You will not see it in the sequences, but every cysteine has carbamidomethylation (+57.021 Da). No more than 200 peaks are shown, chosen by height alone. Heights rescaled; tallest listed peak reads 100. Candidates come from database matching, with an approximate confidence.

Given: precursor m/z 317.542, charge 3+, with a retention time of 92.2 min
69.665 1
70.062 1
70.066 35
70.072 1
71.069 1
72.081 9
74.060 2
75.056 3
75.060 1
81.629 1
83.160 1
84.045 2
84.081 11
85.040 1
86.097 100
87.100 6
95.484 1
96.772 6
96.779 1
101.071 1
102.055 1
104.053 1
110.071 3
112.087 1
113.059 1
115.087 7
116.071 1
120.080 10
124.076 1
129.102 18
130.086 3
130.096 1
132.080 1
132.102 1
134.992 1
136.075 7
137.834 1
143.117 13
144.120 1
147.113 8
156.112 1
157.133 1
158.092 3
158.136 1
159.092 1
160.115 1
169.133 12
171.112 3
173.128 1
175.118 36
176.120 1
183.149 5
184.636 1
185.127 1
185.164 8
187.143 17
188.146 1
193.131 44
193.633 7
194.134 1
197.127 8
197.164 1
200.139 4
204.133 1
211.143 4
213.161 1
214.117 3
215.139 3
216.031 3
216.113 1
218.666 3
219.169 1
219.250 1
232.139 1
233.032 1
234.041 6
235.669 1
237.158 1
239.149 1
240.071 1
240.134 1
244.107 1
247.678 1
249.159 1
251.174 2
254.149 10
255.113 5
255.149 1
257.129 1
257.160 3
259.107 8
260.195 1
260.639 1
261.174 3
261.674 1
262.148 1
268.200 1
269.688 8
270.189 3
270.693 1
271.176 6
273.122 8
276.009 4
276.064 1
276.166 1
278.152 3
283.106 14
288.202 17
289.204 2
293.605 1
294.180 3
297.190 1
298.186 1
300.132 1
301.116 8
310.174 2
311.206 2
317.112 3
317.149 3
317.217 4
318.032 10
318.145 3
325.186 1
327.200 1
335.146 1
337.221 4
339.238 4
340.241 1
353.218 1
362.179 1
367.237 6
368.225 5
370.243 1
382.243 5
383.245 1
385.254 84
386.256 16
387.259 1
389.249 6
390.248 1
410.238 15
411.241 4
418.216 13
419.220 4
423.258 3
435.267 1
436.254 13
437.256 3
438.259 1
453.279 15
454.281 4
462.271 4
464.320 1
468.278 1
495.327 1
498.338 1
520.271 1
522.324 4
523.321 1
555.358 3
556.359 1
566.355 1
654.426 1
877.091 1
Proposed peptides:
1) AKPVGLPLR - very strong
Calculated monoisotopic mass: 949.6073 Da
Share of listed intensity explained: 59%
Backbone bonds with an ion: 7 of 8
Measured neutral mass: 949.604 Da
Order not shown by the fragments: A1-K2
Fragment assignments:
70.07,immonium P
71.07,immonium P M+1
72.08,immonium V
84.08,immonium K-NH3
86.10,immonium L/I
87.10,immonium L/I M+1
112.09,immonium R-NH3
143.12,GL-CO internal
144.12,GL-CO internal M+1
158.09,y1-NH3
169.13,PV-CO internal
171.11,GL internal
175.12,y1
176.12,y1 M+1
183.15,LP-CO internal
193.13,y3^2
193.63,y3^2 M+1
194.13,y3^2 M+2
197.13,PV internal
200.14,b2
211.14,LP internal
254.15,PVG internal
255.15,PVG internal M+1
271.18,y2-NH3
288.20,y2
289.20,y2 M+1
297.19,b3
368.23,y3-NH3
382.24,KPVG internal
383.25,KPVG internal M+1
385.25,y3
386.26,y3 M+1
387.26,y3 M+2
435.27,b5-H2O
436.25,b5-NH3
437.26,b5-NH3 M+1
438.26,b5-NH3 M+2
453.28,b5
454.28,b5 M+1
498.34,y4
555.36,y5
556.36,y5 M+1
654.43,y6

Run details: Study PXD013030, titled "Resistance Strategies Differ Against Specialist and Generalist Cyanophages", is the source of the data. Conditions of this sample: organism: Synechococcus; treatment: cyanophage infection. Protease for the digest: trypsin. Tandem mass spectra were obtained on Q Exactive by means of HCD fragmentation.